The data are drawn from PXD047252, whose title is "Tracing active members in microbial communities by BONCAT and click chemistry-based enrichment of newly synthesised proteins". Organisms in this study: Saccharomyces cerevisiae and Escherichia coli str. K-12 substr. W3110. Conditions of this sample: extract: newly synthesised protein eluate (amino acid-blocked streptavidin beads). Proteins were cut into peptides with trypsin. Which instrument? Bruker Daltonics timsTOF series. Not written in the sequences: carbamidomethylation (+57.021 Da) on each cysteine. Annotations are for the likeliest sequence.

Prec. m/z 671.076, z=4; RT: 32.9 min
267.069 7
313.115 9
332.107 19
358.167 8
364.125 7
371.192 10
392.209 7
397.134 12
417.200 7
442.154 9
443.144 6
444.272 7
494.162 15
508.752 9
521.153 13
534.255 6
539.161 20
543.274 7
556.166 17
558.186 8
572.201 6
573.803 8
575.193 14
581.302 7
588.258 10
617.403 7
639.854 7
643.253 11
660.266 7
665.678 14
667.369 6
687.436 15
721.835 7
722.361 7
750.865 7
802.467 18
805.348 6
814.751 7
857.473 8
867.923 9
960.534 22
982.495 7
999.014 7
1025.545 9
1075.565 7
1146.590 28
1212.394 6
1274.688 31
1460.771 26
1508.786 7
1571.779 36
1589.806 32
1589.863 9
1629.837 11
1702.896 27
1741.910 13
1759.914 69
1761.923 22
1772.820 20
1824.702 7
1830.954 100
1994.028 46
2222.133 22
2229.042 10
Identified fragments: b3-18 = 313.12; internal SED = 332.11; internal AGIE = 371.19; b4-18 = 442.15; b4-17 = 443.14; y11(2+) = 573.80; b5 = 575.19; y6 = 687.44; y7 = 802.47; y9 = 960.53; y10 = 1075.57; y11 = 1146.59; y12 = 1274.69; y13 = 1460.77; y14-18 = 1571.78; y14 = 1589.81; y15 = 1702.90; y16-18 = 1741.91; y16 = 1759.91; y17 = 1830.95; y18 = 1994.03; y20 = 2222.13
What it could be: {"ENSEDIYAGIEWKADSADAEKVIK": "firm"}
Modifications: none
Intensity explained: 59%
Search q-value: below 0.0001
Protein: Isocitrate dehydrogenase [NADP] (icd, P08200)
Residues the ladder does not order: E1-E4, S16-A17, A19-K24